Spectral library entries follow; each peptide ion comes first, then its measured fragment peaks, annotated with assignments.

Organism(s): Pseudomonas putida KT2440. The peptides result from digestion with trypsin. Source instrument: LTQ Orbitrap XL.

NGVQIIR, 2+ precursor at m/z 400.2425
(70.066) 4
(72.081) 99 [imm V]
(86.097) 96 [imm L/I]
(87.056) 28 [a1]
(88.040) 74
(101.071) 4 [imm Q]
(144.076) 5 [a2]
(172.071) 58 [b2]
(175.119) 41 [y1]
(185.163) 27
(187.144) 100
(213.158) 4
(215.138) 22
(226.117) 17
(254.113) 4 [b3-NH3]
(271.140) 15 [b3]
(288.201) 14 [y2]
(301.185) 17
(442.279) 9
(512.322) 9 [y4-NH3]
(513.317) 5
(529.344) 87 [y4]
(574.329) 8
(584.350) 63
(586.352) 17
(628.406) 4 [y5]
(685.430) 9 [y6]
(695.417) 40
Probability correct: 99%